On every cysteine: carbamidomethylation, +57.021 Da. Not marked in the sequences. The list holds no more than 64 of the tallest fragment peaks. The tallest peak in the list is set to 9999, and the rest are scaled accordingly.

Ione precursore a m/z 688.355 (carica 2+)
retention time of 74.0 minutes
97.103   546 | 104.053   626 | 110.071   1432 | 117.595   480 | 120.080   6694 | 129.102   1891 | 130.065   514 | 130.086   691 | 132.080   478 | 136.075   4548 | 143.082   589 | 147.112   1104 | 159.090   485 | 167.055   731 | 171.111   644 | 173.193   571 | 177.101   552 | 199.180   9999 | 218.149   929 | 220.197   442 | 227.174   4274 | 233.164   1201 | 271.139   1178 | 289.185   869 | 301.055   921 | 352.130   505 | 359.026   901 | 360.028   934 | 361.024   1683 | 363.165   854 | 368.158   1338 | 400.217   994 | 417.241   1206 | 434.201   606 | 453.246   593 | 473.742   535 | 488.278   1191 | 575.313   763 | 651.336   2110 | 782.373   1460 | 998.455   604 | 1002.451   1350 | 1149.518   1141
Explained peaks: y1 (147.112); y2 (218.149); y3 (289.185); y4 (417.241); y5 (488.278); y6 (651.336); y7 (782.373); y9 (1002.451); y10 (1149.518); b2 (227.174); y1-H2O (129.102); y1-NH3 (130.086); y4-NH3 (400.217); a2 (199.180); AA internal (143.082); AQA internal (271.139); GYM internal (352.130); YAQ internal (363.165); FGY internal (368.158); YAQA internal (434.201); immonium M (104.053); immonium F (120.080); immonium Y (136.075)
Best hit: LLFGYMYAQAAK
How sure: firm, 99%
PTMs: none
Molecular formula: C66H98N14O16S
Monoisotopic mass: 1374.7006 Da
Bond coverage: 9 of 11
Organism: Nitrospira moscoviensis
Measured neutral mass: 1374.695 Da

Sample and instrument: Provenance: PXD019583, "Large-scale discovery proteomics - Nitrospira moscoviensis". The specimen is from Nitrospira moscoviensis. The sample: run type: fraction series; strain: M-1; genome: NZ_CP011801.1; material: cells; medium: NOB mineral salts medium with nitrite; setting: membrane bioreactor, steady state; extract: soluble protein fraction, high pH reversed-phase fractionated; fraction: high pH fraction 7. Enzymatic digestion was performed using trypsin. Tandem mass spectra were obtained on Q Exactive.